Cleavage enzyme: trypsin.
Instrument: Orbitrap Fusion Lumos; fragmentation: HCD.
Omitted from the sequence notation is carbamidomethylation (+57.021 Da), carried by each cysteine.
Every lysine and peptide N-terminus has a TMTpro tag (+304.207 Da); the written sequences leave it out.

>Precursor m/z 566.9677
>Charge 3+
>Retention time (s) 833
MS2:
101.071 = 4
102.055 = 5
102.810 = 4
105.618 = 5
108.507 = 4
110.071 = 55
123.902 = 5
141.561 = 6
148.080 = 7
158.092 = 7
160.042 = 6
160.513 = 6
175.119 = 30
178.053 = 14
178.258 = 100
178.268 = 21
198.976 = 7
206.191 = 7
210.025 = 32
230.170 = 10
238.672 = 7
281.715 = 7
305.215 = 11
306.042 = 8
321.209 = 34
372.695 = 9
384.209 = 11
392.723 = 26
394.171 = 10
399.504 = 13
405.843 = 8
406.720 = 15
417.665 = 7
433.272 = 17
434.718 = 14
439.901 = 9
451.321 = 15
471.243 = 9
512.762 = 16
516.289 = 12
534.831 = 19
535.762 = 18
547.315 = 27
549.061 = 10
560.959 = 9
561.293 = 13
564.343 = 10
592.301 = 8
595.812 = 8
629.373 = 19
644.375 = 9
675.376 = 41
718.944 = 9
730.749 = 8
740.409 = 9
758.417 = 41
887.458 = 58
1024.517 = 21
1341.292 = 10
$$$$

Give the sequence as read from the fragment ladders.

The precursor appears at m/z 566.9677 with charge 3+; its neutral mass is 1697.881 Da.

Take water plus a proton (19.018) as the start and read the y series from the C-terminus:
y1 175.119: +156.101 = R
y ion 516.289: +341.170 = an unread stretch
y ion 629.373: +113.084 = L/I
y ion 758.417: +129.044 = E
y ion 887.458: +129.041 = E
y ion 1024.517: +137.059 = H
From the final y ion to the whole peptide (MH+): 674.37 = an unread stretch

Stepping through the b ions from the N-terminus, beginning from a proton (1.007):
b1 433.272: +432.265 = Q with the terminal +304.21
b2 547.315: +114.043 = N
b3 675.376: +128.061 = Q

That gives QNQHEEL[gap 341.170]R; these steps do not settle the rest. Read L as L or I.

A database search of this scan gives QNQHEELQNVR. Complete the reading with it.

The gap of 341.170 is QNV, calculated 341.170.
Total: 1697.877 Da calculated, 1697.881 Da from the precursor.

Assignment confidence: 0.99
Peaks accounted for:
| m/z | ion |
|---|---|
| 175.119 | y(1) |
| 516.289 | y(4) |
| 629.373 | y(5) |
| 758.417 | y(6) |
| 887.458 | y(7) |
| 1024.517 | y(8) |
| 512.762 | y(8)^2+ |
| 433.272 | b(1) |
| 547.315 | b(2) |
| 675.376 | b(3) |
| 406.720 | b(4)^2+ |
| 471.243 | b(5)^2+ |
| 535.762 | b(6)^2+ |
| 592.301 | b(7)^2+ |
| 158.092 | y(1)-NH3 |
| 740.409 | y(6)-H2O |
| 560.959 | parent-H2O^3+ |
| 561.293 | parent-NH3^3+ |
| 101.071 | immonium Q |
| 102.055 | immonium E |
| 110.071 | immonium H |
| 305.215 | cleaved tag |